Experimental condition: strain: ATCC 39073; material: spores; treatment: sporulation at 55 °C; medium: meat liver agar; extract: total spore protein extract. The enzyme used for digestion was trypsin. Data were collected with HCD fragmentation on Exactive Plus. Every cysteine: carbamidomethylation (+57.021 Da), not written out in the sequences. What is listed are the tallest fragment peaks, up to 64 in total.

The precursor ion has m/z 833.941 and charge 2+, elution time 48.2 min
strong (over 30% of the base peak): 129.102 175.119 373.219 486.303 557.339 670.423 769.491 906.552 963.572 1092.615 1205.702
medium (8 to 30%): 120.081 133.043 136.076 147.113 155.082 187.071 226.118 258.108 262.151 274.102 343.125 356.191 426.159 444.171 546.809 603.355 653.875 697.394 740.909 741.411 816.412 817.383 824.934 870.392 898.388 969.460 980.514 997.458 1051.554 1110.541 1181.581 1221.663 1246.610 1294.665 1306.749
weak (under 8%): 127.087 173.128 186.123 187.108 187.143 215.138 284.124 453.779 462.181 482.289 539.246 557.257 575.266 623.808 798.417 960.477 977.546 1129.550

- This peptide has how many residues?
  A total of 16 residues.

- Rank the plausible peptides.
  1. ADSSTLEGHVLALPTR: 99%

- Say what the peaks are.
  - 175.119: y1
- 187.071: b2
- 187.143: int. TL-CO
- 215.138: int. TL
- 274.102: b3
- 343.125: b4-H2O
- 356.191: y3-NH3
- 373.219: y3
- 444.171: b5-H2O
- 453.779: y8++
- 462.181: b5
- 482.289: y9++
- 486.303: y4
- 546.809: y10++
- 557.257: b6-H2O
- 557.339: y5
- 575.266: b6
- 603.355: y11++
- 653.875: y12++
- 670.423: y6
- 697.394: y13++
- 740.909: y14++
- 741.411: y14++ 13C
- 769.491: y7
- 798.417: y15++
- 824.934: precursor-H2O++
- 870.392: a9
- 898.388: b9
- 906.552: y8
- 963.572: y9
- 969.460: a10
- 997.458: b10
- 1092.615: y10
- 1110.541: b11
- 1181.581: b12
- 1205.702: y11
- 1294.665: b13
- 1306.749: y12

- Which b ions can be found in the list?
  b2, b3, b5, b6, b9, b10, b11, b12 and b13.

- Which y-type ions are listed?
  y1, y3, y4, y5, y6, y7, y8, y9, y10, y11, y12, y13, y14 and y15.

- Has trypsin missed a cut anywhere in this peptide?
  There are none.